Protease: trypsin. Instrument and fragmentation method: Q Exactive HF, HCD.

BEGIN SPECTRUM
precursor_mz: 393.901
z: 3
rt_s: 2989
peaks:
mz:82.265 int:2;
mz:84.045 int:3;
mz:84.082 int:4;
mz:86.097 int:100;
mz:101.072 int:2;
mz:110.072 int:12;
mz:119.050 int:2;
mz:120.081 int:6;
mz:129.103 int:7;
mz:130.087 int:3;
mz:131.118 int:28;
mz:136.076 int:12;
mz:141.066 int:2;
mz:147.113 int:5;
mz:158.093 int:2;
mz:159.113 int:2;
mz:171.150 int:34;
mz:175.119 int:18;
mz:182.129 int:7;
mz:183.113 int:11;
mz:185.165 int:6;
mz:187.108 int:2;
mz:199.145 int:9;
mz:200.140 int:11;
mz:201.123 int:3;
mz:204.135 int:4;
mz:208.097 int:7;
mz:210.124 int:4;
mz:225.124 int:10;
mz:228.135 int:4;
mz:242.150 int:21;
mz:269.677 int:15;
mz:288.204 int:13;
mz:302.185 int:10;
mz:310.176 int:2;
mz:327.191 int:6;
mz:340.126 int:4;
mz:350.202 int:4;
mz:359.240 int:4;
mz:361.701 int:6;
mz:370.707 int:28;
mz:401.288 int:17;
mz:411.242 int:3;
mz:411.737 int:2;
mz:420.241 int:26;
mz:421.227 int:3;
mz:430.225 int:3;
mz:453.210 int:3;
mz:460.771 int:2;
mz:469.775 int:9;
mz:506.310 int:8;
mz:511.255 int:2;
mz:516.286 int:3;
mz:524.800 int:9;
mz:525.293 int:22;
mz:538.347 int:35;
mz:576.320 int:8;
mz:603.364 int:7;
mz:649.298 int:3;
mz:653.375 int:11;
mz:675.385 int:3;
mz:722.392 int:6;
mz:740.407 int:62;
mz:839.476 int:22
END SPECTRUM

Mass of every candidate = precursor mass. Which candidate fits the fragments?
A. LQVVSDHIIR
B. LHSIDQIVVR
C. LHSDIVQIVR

The peptide is LQVVSDHIIR (A). Matching the b and y ions to the spectrum gives 13 for A, 1 for B and 2 for C.

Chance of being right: 99%
Peak labels:
* 84.045 = Imm-Q-NH3
* 86.097 = Imm-L/I
* 101.072 = Imm-Q
* 110.072 = Imm-H
* 158.093 = y1-NH3
* 159.113 = internal-VS-CO
* 171.150 = internal-VV-CO
* 175.119 = y1
* 187.108 = internal-VS
* 199.145 = internal-VV
* 200.140 = internal-QV-CO
* 225.124 = b2-NH3
* 228.135 = internal-QV
* 242.150 = b2
* 269.677 = y4++
* 288.204 = y2
* 327.191 = y5++
* 340.126 = internal-SDH
* 361.701 = y6-H2O++
* 370.707 = y6++
* 401.288 = y3
* 420.241 = y7++
* 453.210 = internal-SDHI
* 460.771 = y8-H2O++
* 469.775 = y8++
* 524.800 = y9-H2O++
* 525.293 = y9-NH3++
* 538.347 = y4
* 653.375 = y5
* 722.392 = y6-H2O
* 740.407 = y6
* 839.476 = y7